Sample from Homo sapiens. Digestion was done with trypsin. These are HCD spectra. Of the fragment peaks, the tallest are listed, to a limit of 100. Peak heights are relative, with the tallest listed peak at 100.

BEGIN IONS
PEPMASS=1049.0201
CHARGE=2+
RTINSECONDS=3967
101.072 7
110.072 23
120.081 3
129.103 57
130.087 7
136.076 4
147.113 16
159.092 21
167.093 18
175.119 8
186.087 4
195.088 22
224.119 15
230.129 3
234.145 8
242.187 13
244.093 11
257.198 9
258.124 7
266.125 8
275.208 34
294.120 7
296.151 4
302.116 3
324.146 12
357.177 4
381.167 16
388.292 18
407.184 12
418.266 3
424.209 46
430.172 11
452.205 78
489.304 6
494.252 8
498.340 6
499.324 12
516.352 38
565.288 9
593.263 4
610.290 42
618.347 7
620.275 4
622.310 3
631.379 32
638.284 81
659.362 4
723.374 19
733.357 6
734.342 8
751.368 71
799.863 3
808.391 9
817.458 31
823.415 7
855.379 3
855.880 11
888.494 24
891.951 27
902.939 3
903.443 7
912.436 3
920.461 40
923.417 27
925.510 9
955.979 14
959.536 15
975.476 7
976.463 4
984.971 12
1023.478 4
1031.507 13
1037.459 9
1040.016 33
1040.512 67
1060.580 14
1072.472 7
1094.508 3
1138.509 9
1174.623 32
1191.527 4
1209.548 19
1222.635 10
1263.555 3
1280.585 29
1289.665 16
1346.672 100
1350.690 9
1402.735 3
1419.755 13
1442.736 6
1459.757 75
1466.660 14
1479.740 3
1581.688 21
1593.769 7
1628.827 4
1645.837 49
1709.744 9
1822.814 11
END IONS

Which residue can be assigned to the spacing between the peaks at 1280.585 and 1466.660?
Subtraction gives 186.075, which matches the residue mass of tryptophan (W) (186.079).

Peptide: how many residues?
18 residues long.

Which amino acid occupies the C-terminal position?
K (lysine).

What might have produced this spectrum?
WAGHWLGDNTAAWDQLKK
Est. probability: 99%

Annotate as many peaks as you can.
1346.672 is y12 | 638.284 is b5 | 452.205 is b4 | 1459.757 is y13 | 751.368 is b6 | 1040.512 is prec-NH3(2+) | 129.103 is y1-H2O | 1645.837 is y14 | 424.209 is a4 | 610.290 is a5 | 920.461 is y16(2+) | 516.352 is y4 | 275.208 is y2 | 1040.016 is prec-H2O(2+) | 1174.623 is y10 | 631.379 is y5 | 817.458 is y6 | 1280.585 is b12 | 891.951 is y15(2+) | 923.417 is b8 | 888.494 is y7 | 110.072 is Imm-H | 195.088 is int(GH) | 159.092 is Imm-W | 1581.688 is b14 | 1209.548 is b11 | 723.374 is a6 | 388.292 is y3 | 167.093 is int(GH-CO) | 381.167 is int(GHW) | 147.113 is y1 | 959.536 is y8 | 1466.660 is b13 | 955.979 is y17(2+) | 1060.580 is y9 | 242.187 is int(LK) | 499.324 is y4-NH3 | 324.146 is int(HW) | 430.172 is int(WDQ) | 244.093 is int(DQ) | 1709.744 is b15 | 1138.509 is b10 | 257.198 is y2-H2O | 1037.459 is b9 | 808.391 is b7 | 266.125 is int(AGH) | 494.252 is int(GHWL) | 823.415 is y14(2+) | 130.087 is y1-NH3 | 258.124 is b2 | 101.072 is Imm-Q | 733.357 is b6-H2O | 498.340 is y4-H2O | 1442.736 is y13-NH3 | 296.151 is int(HW-CO) | 1191.527 is b11-H2O | 357.177 is int(DQL) | 620.275 is b5-H2O | 855.379 is b15(2+) | 230.129 is a2 | 1263.555 is b12-NH3 | 302.116 is int(WD)

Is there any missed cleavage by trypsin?
1, located after K17.

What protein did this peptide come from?
Maltase-glucoamylase (MGAM, O43451), residues 1519 to 1536.